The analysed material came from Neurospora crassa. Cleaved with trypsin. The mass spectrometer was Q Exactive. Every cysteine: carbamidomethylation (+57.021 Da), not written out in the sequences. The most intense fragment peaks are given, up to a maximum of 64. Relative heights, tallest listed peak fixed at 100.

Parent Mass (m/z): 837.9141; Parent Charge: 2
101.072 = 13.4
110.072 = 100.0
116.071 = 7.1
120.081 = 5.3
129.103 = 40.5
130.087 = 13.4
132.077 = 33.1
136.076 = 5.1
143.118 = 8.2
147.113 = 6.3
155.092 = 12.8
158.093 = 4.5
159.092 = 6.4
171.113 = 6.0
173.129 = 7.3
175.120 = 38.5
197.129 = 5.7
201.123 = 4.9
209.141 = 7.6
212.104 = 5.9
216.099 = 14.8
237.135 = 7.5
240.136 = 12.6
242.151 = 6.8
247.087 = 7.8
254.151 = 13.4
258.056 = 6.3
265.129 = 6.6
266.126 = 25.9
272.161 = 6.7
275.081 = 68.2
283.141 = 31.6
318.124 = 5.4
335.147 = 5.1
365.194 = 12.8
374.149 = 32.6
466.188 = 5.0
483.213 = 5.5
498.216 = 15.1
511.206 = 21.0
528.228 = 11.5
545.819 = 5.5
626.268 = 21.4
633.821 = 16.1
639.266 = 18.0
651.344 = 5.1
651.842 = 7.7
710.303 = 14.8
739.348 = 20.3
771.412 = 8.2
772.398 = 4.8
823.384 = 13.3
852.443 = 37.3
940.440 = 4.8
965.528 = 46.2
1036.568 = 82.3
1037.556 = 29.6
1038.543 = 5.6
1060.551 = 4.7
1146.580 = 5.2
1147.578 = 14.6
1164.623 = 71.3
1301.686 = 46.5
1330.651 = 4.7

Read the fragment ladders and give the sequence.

Precursor m/z 837.9141, charge 2+, neutral mass 1673.814 Da.

Reading the y ions from the C-terminus, with water plus a proton (19.018) as the start:
y1 175.120: +156.102 = R
y2 335.147: +160.027 = C(+57.02)
y3 498.216: +163.069 = Y
y4 626.268: +128.052 = Q
y5 739.348: +113.080 = L/I
y6 852.443: +113.095 = L/I
y7 965.528: +113.085 = L/I
y8 1036.568: +71.040 = A
y9 1164.623: +128.055 = Q
y10 1301.686: +137.063 = H
Intact peptide (MH+) less the final y ion: 373.13 = residues left unassigned

b-ion series, N-terminus onward, starting at 1.007 (a proton):
b2 275.081: +274.074 = possibly C(+57.02) + N
b3 374.149: +99.068 = V
b4 511.206: +137.057 = H
b5 639.266: +128.060 = Q
b6 710.303: +71.037 = A
b7 823.384: +113.081 = L/I

From these steps alone: <gap 274.074>VHQALLLQYCR. L is written for L/I.

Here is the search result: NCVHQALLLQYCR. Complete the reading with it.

Gap 274.074 -> NC(cam) (274.074)
Total: 1673.813 Da calculated, 1673.814 Da from the precursor.

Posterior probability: 99%
Assigned peaks: Q immonium 101.072 | H immonium 110.072 | Y immonium 136.076 | y1-NH3 158.093 | y1 175.120 | internal VH-CO 209.141 | internal VH 237.135 | internal LQ 242.151 | a2 247.087 | b2-NH3 258.056 | internal HQ 266.126 | b2 275.081 | y2-NH3 318.124 | y2 335.147 | internal VHQ 365.194 | b3 374.149 | a4 483.213 | y3 498.216 | b4 511.206 | y4 626.268 | b5 639.266 | y10^2 651.344 | y10^2 13C 651.842 | b6 710.303 | y5 739.348 | b7 823.384 | y6 852.443 | y7 965.528 | y8 1036.568 | y9-NH3 1147.578 | y9 1164.623 | y10 1301.686